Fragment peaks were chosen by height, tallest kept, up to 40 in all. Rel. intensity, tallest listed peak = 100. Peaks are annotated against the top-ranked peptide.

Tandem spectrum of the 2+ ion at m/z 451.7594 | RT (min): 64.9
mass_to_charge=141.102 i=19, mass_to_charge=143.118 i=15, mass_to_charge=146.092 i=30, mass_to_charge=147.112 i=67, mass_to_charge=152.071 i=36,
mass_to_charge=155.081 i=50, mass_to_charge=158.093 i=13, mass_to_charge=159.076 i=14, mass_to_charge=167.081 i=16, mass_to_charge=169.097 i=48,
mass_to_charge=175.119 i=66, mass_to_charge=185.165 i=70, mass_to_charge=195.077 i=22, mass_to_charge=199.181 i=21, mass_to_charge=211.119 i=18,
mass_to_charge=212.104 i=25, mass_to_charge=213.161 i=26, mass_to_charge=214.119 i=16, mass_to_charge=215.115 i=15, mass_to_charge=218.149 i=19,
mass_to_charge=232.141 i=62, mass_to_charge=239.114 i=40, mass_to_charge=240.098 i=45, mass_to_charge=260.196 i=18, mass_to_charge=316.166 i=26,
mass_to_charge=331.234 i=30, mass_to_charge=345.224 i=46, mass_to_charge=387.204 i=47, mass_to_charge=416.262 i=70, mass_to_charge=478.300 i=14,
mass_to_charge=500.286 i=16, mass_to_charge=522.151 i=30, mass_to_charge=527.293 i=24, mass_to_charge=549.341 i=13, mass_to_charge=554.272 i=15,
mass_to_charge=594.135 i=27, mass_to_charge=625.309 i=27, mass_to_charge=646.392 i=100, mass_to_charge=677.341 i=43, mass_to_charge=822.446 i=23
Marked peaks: y1+ +K 147.112 | y2+ +L 260.196 | y3+ +A 331.234 | y4+ +F 478.300 | y5+ +A 549.341 | y6+ +P 646.392 | b2-H2O+ 239.114 | b2-NH3+ 240.098 | b5-H2O+ 554.272 | b6-H2O+ 625.309 | int. PAF 316.166 | int. PAFA 387.204 | int. PAFAL 500.286
Rank 1: QQPAFALK [0.99]
Calculated mass: 901.5022 Da; Precursor mass error: +2.3 ppm; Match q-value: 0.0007; Observed mass: 901.504 Da; Stretches of unproven order: none

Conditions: The material is from Rattus norvegicus. Conditions of this sample: strain: Sprague-Dawley; material: liver; treatment: none (standard diet alone); dose: 0 mg/kg body weight; medium: standard diet; time: 12 weeks. The digesting enzyme was trypsin. Mass spectrometer Q Exactive, fragmentation HCD.